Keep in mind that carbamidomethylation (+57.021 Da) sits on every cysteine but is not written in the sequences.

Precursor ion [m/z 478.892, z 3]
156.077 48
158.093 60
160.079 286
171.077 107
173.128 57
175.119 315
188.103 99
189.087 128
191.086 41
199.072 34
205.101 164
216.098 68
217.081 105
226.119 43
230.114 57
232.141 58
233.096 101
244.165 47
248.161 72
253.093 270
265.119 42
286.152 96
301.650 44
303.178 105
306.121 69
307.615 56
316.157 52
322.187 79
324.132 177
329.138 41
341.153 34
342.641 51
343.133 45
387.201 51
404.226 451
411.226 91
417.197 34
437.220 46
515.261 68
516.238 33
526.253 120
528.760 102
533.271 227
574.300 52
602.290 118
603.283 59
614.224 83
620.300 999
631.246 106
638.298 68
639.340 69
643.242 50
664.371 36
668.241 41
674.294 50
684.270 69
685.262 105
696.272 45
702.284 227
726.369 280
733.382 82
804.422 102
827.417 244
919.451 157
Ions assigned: 158.093 (y(1)-NH3) | 175.119 (y(1)) | 188.103 (a(2)) | 189.087 (int(SE-CO)) | 199.072 (b(2)-NH3) | 216.098 (b(2)) | 217.081 (int(SE)) | 230.114 (int(TQ)) | 286.152 (y(2)-NH3) | 301.650 (y(5)-H2O^2+) | 303.178 (y(2)) | 307.615 (b(5)-NH3^2+) | 342.641 (b(6)-H2O^2+) | 343.133 (b(6)-NH3^2+) | 387.201 (y(3)-NH3) | 404.226 (y(3)) | 515.261 (y(4)-H2O) | 516.238 (y(4)-NH3) | 533.271 (y(4)) | 602.290 (y(5)-H2O) | 614.224 (b(5)-NH3) | 620.300 (y(5)) | 631.246 (b(5)) | 674.294 (a(6)) | 684.270 (b(6)-H2O) | 685.262 (b(6)-NH3) | 702.284 (b(6)) | 733.382 (y(6)) | 804.422 (y(7)) | 919.451 (y(8))
Peptide call: NTFH[+15.9949]DAISETQR (tentative)

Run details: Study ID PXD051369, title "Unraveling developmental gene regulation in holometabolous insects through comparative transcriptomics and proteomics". Species: Bombyx mori. Sample details: material: whole animal; time: egg, freshly laid (white); stage: egg. Digestion enzyme: trypsin. Setup: Orbitrap Exploris 480, HCD.